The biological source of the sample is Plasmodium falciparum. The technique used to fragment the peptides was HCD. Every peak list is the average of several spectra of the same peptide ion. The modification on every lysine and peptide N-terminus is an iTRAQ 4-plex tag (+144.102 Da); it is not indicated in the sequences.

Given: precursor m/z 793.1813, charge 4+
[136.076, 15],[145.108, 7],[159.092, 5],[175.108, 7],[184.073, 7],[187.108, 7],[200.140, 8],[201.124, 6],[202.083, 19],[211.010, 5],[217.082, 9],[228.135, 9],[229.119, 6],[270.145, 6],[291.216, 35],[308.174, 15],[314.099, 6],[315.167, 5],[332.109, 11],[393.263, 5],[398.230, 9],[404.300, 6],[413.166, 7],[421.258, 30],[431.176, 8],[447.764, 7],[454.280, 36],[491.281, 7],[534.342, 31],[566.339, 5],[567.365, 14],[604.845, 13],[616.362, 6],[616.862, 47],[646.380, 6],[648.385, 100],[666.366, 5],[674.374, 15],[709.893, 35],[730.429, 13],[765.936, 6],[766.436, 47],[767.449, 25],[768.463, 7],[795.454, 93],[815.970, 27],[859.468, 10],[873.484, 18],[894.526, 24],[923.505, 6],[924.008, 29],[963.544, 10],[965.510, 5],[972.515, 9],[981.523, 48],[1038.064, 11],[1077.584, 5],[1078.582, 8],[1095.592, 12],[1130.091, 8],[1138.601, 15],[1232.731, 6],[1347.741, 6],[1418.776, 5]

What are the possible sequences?
1. YIINFVSNLDTDVLADTKEYIYK, near certain

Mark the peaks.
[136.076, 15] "Imm-Y",[145.108, 7] "whole tag",[159.092, 5] "?",[175.108, 7] "?",[184.073, 7] "internal SN-H2O",[187.108, 7] "internal VS",[200.140, 8] "internal IN-CO",[201.124, 6] "internal LD-CO",[202.083, 19] "internal SN",[211.010, 5] "?",[217.082, 9] "internal DT",[228.135, 9] "internal IN",[229.119, 6] "internal LD",[270.145, 6] "?",[291.216, 35] "y1",[308.174, 15] "b1",[314.099, 6] "internal DTD-H2O",[315.167, 5] "internal SNL",[332.109, 11] "internal DTD",[393.263, 5] "a2",[398.230, 9] "?",[404.300, 6] "?",[413.166, 7] "?",[421.258, 30] "b2",[431.176, 8] "internal DTDV",[447.764, 7] "?",[454.280, 36] "y2",[491.281, 7] "?",[534.342, 31] "b3",[566.339, 5] "y6 2+",[567.365, 14] "y3",[604.845, 13] "?",[616.362, 6] "?",[616.862, 47] "y7 2+",[646.380, 6] "?",[648.385, 100] "b4",[666.366, 5] "internal TKEY",[674.374, 15] "y8 2+",[709.893, 35] "y9 2+",[730.429, 13] "y4",[765.936, 6] "?",[766.436, 47] "y10 2+",[767.449, 25] "a5",[768.463, 7] "a5 M+1",[795.454, 93] "b5",[815.970, 27] "y11 2+",[859.468, 10] "y5",[873.484, 18] "y12 2+",[894.526, 24] "b6",[923.505, 6] "?",[924.008, 29] "y13 2+",[963.544, 10] "b7-H2O",[965.510, 5] "?",[972.515, 9] "y14-H2O 2+",[981.523, 48] "?",[1038.064, 11] "y15 2+",[1077.584, 5] "b8-H2O",[1078.582, 8] "?",[1095.592, 12] "b8",[1130.091, 8] "y17-NH3 2+",[1138.601, 15] "y17 2+",[1232.731, 6] "?",[1347.741, 6] "y8",[1418.776, 5] "y9"

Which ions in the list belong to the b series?
b1, b2, b3, b4, b5, b6 and b8.

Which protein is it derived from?
Aminopeptidase N (M1AAP, O96935), residues 832 to 854.